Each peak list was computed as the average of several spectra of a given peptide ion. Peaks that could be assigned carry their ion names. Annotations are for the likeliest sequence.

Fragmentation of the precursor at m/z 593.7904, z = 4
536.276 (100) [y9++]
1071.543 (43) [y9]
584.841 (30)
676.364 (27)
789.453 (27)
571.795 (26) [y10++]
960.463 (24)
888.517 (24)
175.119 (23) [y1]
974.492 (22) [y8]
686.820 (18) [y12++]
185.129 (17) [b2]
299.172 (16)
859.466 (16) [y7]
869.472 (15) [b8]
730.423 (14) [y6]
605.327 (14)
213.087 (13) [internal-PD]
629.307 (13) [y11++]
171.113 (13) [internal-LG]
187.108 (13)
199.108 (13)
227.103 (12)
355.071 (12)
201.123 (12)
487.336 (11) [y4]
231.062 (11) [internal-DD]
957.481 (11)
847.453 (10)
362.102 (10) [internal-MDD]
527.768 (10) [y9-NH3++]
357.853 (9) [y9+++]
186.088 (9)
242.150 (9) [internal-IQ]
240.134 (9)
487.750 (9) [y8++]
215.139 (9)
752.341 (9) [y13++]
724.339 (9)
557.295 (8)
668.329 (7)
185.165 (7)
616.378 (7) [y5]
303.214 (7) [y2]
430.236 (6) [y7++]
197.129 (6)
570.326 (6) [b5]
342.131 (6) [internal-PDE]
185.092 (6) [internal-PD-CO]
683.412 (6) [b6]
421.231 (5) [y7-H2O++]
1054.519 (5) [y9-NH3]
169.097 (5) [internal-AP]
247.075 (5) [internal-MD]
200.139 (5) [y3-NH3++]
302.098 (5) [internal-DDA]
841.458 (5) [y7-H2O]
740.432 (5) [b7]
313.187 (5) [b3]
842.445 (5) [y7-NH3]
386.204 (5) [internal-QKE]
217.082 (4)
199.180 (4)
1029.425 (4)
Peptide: AIQKELGEMDDAPDENEALKR
Probability: 99%
Mods: none | Formula: C98H162N28O38S | Explained intensity: 61% | Bonds covered: 17 of 20 | Protein match: Lon protease (lon, P0A9M0) | Organism: Escherichia coli | Order not shown by the fragments: A1-I2, K4-E5, A18-L19

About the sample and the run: Species sampled: Escherichia coli. Peptides were fragmented with HCD.